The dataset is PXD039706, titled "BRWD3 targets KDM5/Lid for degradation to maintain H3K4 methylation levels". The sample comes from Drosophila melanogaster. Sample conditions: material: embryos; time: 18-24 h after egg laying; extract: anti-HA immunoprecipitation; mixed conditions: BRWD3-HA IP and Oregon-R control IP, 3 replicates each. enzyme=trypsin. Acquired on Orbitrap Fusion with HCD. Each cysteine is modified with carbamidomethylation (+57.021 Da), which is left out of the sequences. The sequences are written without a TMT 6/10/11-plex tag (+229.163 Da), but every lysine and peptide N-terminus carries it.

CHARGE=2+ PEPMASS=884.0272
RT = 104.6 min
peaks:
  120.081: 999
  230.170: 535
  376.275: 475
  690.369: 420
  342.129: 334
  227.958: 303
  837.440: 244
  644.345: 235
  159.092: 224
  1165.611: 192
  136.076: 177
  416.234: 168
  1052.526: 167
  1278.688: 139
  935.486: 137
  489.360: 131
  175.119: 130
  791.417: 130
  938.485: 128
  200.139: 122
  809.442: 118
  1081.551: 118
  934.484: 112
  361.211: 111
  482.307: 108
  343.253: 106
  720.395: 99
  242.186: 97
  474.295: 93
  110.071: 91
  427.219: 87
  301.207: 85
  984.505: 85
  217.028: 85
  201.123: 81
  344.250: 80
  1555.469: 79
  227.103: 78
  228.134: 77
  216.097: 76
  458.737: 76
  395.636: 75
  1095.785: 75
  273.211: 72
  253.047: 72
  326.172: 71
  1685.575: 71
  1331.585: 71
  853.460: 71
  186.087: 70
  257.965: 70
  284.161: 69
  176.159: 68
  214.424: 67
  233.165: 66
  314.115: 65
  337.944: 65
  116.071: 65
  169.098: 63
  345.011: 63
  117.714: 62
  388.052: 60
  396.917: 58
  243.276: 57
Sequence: ADIDFFNILIK [0.99]
Mods: only the fixed ones
Formula: C79[13C]8H137N15[15N]2O21
Monoisotopic mass: 1766.0384 Da
Mass error: +0.8 ppm
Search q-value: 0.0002
Protein: RE45108p (Dmel\CG4611, Q9VRJ7)
Neutral mass: 1766.040 Da
Order not fixed by the main ion series: I3-D4
Assigned peaks: 376.275 is y1, 489.360 is y2, 301.207 is b1, 416.234 is b2, 644.345 is b4, 791.417 is b5, 938.485 is b6, 1052.526 is b7, 1165.611 is b8, 1278.688 is b9, 273.211 is a1, 120.081 is imm(F), 230.170 is whole tag